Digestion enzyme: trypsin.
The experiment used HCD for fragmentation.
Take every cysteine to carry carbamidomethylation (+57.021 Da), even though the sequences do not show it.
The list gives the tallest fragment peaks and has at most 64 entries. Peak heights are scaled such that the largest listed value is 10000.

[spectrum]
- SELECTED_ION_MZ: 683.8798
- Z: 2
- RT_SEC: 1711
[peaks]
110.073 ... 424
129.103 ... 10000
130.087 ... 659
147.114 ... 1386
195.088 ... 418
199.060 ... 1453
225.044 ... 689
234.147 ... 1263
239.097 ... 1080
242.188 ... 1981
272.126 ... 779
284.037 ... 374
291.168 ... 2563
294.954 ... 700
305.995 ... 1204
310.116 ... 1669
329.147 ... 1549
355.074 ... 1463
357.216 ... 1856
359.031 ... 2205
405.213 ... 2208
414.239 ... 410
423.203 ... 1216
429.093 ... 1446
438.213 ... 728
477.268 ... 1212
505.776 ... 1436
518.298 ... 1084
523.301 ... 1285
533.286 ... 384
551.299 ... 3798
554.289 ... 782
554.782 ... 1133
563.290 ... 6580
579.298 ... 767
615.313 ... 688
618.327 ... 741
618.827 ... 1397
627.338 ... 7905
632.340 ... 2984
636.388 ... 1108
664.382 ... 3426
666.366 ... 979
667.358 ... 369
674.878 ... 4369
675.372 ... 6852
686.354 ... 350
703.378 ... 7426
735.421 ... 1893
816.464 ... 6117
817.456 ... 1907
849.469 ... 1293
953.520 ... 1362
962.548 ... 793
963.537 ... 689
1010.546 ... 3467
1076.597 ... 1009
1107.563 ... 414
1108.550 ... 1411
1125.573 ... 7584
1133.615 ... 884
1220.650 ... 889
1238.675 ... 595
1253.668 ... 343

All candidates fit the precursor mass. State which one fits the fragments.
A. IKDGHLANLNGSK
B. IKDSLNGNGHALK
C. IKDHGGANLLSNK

Option A. Compare the matched b and y ions: 27 for A, 12 for B and 12 for C.

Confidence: 0.99
Matched peaks: {"147.114": "y1 +K", "234.147": "y2 +S", "291.168": "y3 +G", "405.213": "y4 +N", "518.298": "y5 +L", "632.340": "y6 +N", "703.378": "y7 +A", "816.464": "y8 +L", "953.520": "y9 +H", "477.268": "y9^2", "1010.546": "y10 +G", "505.776": "y10^2", "1125.573": "y11 +D", "563.290": "y11^2", "1253.668": "y12 +K", "627.338": "y12^2", "242.188": "b2 +IK", "357.216": "b3 +D", "414.239": "b4 +G", "551.299": "b5 +H", "664.382": "b6 +L", "735.421": "b7 +A", "849.469": "b8 +N", "962.548": "b9 +L", "1076.597": "b10 +N", "1133.615": "b11 +G", "1220.650": "b12 +S", "129.103": "y1-H2O", "130.087": "y1-NH3", "615.313": "y6-NH3", "686.354": "y7-NH3", "1107.563": "y11-H2O", "1108.550": "y11-NH3", "554.289": "y11-H2O^2", "554.782": "y11-NH3^2", "618.327": "y12-H2O^2", "618.827": "y12-NH3^2", "533.286": "b5-H2O", "523.301": "a5", "636.388": "a6", "674.878": "parent-H2O^2", "675.372": "parent-NH3^2", "195.088": "internal-GH", "310.116": "internal-DGH", "423.203": "internal-DGHL", "438.213": "internal-KDGH", "110.073": "H immonium"}